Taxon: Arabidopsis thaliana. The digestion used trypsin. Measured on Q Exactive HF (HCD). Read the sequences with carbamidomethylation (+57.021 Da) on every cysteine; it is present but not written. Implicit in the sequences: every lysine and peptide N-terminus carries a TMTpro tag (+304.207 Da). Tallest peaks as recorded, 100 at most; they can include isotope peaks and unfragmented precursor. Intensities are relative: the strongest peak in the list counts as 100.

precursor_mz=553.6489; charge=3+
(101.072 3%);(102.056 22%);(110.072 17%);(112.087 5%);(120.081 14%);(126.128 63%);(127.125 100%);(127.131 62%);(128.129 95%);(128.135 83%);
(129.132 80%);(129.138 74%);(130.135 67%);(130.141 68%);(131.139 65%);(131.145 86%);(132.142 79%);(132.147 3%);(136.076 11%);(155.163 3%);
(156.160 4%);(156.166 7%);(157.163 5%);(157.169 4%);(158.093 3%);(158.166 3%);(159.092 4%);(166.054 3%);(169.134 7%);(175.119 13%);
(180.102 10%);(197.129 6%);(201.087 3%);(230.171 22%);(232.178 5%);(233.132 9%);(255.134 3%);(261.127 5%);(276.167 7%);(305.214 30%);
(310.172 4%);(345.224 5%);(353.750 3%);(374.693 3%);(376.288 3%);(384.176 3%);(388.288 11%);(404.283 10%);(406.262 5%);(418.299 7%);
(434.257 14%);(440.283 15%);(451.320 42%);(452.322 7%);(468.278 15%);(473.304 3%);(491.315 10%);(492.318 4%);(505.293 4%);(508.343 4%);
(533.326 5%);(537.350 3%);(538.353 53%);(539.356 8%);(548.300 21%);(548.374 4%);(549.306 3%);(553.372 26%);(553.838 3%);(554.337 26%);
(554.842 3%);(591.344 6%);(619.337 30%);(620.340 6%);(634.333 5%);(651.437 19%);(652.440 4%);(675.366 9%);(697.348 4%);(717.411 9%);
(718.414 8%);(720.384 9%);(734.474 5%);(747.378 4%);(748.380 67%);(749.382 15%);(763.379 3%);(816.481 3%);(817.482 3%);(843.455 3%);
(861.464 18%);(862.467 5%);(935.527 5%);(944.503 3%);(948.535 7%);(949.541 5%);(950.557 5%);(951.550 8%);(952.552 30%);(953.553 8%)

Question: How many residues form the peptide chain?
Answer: Residue count: 9.

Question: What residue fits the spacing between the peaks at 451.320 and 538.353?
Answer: Gap: 87.033 | Match: serine (S) | Residue mass: 87.032

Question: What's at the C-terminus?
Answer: Lysine [K].

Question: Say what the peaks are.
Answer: y1 +K 451.32, y2 +S 538.35, y3 +I 651.44, b1 +E 434.26, b2 +N 548.30, b3 +A 619.34, b4 +E 748.38, b5 +L 861.46, y4-CH4SO 734.47, b5-H2O 843.46, b6-CH4SO 944.50, a1 406.26, a3 591.34, a4 720.38, immonium E 102.06, cleaved tag 305.21, reporter ion 126.13, reporter ion 127.13, reporter ion 127.13, reporter ion 128.13, reporter ion 128.14, reporter ion 129.13, reporter ion 129.14, reporter ion 130.14, reporter ion 130.14, reporter ion 131.14, reporter ion 131.15, reporter ion 132.14, reporter ion 132.15, y1 isotope 452.32, y2 isotope 539.36, b2 isotope 549.31, b3 isotope 620.34, y3 isotope 652.44, b4 isotope 749.38, b5 isotope 862.47

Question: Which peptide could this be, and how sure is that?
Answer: ENAELM(+15.99)ISK
Confidence in the match: 99%
Other contenders: none

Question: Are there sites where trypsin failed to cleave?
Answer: No missed sites.

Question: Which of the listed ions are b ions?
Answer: b1, b2, b3, b4 and b5.